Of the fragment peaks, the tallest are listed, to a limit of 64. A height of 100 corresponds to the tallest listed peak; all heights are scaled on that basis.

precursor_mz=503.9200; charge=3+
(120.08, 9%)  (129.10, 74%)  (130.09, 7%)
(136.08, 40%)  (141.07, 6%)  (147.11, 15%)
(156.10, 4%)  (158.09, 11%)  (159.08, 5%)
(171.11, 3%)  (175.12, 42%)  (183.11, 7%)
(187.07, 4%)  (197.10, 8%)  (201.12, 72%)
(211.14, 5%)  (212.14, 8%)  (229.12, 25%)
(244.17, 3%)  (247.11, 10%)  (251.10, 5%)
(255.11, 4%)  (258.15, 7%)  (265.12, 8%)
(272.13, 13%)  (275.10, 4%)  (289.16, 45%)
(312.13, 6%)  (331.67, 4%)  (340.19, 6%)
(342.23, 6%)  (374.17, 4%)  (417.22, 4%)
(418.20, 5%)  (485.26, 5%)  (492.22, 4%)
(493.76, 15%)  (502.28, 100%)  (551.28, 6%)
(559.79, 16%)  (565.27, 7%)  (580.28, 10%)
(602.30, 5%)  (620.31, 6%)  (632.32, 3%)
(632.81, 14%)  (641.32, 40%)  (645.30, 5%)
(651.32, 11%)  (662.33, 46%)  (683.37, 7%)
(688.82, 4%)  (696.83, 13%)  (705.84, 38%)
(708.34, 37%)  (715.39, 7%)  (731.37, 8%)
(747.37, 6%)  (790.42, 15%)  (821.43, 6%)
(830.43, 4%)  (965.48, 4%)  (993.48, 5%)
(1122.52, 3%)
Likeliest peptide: VEYDGRKPFENR (prob. 0.99)
Mods: none | Share of listed intensity explained: 65% | From protein: 5'-nucleotidase family protein (TDE_2257, Q73KG1) | Location: 448-459 | Stretches of unproven order: G5-R6
Peak annotations: 502.28 (y8++), 201.12 (a2), 662.33 (y5), 289.16 (y2), 175.12 (y1), 641.32 (y10++), 136.08 (imm(Y)), 705.84 (y11++), 229.12 (b2), 559.79 (y9++), 790.42 (y6), 493.76 (y8-NH3++), 632.81 (y10-NH3++), 272.13 (y2-NH3), 696.83 (y11-H2O++), 158.09 (y1-NH3), 120.08 (imm(F)), 565.27 (y4), 342.23 (internal-GRK), 551.28 (y9-NH3++), 645.30 (y5-NH3), 418.20 (y3), 602.30 (b10-H2O++), 492.22 (internal-YDGR), 374.17 (b3-H2O), 331.67 (y5++), 632.32 (y10-H2O++)

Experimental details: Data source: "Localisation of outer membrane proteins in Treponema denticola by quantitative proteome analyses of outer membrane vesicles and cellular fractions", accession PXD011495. Source organism: Treponema denticola ATCC 35405. Proteolysis: trypsin. These are HCD spectra acquired on Q Exactive.